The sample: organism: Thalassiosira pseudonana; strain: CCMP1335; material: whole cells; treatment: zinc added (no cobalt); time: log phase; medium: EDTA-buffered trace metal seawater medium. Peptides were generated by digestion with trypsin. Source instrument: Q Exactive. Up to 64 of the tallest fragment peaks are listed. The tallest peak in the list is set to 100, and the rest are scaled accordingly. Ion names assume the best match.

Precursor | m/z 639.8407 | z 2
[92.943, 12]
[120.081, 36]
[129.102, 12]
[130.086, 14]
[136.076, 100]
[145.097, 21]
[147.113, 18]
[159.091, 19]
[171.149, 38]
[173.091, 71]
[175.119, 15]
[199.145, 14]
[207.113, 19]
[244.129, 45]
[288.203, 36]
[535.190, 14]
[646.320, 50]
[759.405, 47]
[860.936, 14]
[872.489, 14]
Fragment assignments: 129.102 y1-H2O | 130.086 y1-NH3 | 136.076 Imm-Y | 145.097 a2 | 147.113 y1 | 173.091 b2 | 244.129 b3 | 646.320 y5 | 759.405 y6 | 872.489 y7
Shortlist:
* TAAYIIPC[Carbamidomethyl]LEK, 0.99
Mass error: -1.7 ppm; Matched intensity: 64%; Backbone bonds with an ion: 6 of 10; Residues the ladder does not order: T1-A2, P7-E10